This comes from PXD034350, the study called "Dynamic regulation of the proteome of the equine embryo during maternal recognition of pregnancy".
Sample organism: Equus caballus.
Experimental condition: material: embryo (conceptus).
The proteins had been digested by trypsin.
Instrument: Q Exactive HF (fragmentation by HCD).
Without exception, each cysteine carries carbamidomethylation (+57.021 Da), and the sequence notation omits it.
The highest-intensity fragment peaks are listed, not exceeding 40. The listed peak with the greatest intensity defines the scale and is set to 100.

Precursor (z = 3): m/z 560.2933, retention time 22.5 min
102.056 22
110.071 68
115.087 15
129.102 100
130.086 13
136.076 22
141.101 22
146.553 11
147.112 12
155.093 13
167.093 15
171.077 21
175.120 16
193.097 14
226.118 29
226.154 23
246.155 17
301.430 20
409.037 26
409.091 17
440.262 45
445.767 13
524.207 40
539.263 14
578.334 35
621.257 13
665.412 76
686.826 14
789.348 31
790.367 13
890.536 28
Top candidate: HQEEPPAPQPKPAPR
Probability: 0.90
Elemental formula: C74H115N23O22
Precursor error: -0.4 ppm
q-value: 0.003
Species: Equus caballus
Measured neutral mass: 1677.858 Da
Labelled peaks: 175.120 is y(1), 440.262 is y(4), 665.412 is y(6), 890.536 is y(8), 445.767 is y(8) 2+, 578.334 is y(11) 2+, 524.207 is b(4), 621.257 is b(5), 789.348 is b(7), 226.118 is internal PQ, 226.154 is internal PK, 102.056 is imm. E, 110.071 is imm. H